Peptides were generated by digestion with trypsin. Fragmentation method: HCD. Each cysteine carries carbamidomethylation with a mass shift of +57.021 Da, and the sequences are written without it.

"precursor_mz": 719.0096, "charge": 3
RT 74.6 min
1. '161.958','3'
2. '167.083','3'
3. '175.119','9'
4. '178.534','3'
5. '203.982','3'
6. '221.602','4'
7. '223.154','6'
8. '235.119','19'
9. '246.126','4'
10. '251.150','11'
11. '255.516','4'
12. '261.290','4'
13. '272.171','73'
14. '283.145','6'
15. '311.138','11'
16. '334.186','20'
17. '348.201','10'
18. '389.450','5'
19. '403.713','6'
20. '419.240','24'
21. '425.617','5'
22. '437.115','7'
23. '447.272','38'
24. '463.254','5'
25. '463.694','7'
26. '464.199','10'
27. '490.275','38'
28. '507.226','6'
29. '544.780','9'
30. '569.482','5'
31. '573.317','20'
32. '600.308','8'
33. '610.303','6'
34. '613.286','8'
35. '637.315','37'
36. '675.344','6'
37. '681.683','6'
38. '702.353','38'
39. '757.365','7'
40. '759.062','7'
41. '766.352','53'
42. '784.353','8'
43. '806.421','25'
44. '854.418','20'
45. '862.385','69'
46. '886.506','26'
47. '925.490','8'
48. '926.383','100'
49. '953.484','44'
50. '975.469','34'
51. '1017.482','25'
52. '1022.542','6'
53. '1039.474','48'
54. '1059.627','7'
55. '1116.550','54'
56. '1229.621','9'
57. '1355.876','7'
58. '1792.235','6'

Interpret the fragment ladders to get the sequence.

Neutral mass 2154.007 Da (precursor m/z 719.0096, 3+).

y ladder as read from the C-terminus, with water plus a proton (19.018) as the base:
y1 175.119: +156.101 = R
y2 272.171: +97.052 = P
y3 419.240: +147.069 = F
y4 490.275: +71.035 = A
y5 637.315: +147.040 = M(+15.99)
y6 766.352: +129.037 = E
y7 926.383: +160.031 = C(+57.02)
y8 1039.474: +113.091 = L/I
From the final y ion to the whole peptide (MH+): 1115.54 = a gap, not read here

The b ladder begins at 1.007 (a proton) and is read from the N-terminus:
b(n) 334.186: +333.179 = a gap, not read here
b(n) 447.272: +113.086 = L/I
b(n) 806.421: +359.149 = a gap, not read here
b(n) 953.484: +147.063 = F
b(n) 1116.550: +163.066 = Y
b(n) 1229.621: +113.071 = L/I

Result: <gap 333.179>L<gap 359.149>FYLCEM(ox)AFPR, incomplete where a mass is shown. Any L could be I.

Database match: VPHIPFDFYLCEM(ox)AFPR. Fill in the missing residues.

333.179: VPH, 333.180 by calculation
359.149: PFD, 359.148 by calculation
The peptide's calculated mass is 2154.007 Da.

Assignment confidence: very strong
Ions assigned: 926.383 [y7], 272.171 [y2], 862.385 [y7-CH4SO], 1116.550 [b9], 766.352 [y6], 1039.474 [y8], 953.484 [b8], 490.275 [y4], 447.272 [b4], 702.353 [y6-CH4SO], 637.315 [y5], 975.469 [y8-CH4SO], 806.421 [b7], 419.240 [y3], 573.317 [y5-CH4SO], 334.186 [b3], 235.119 [PH internal], 251.150 [HI internal], 311.138 [FY internal], 348.201 [PHI internal], 1229.621 [b10], 175.119 [y1], 925.490 [a8], 437.115 [CEM(ox) internal], 463.694 [y7++], 507.226 [PFDF internal], 403.713 [b7++], 223.154 [HI-CO internal], 283.145 [FY-CO internal]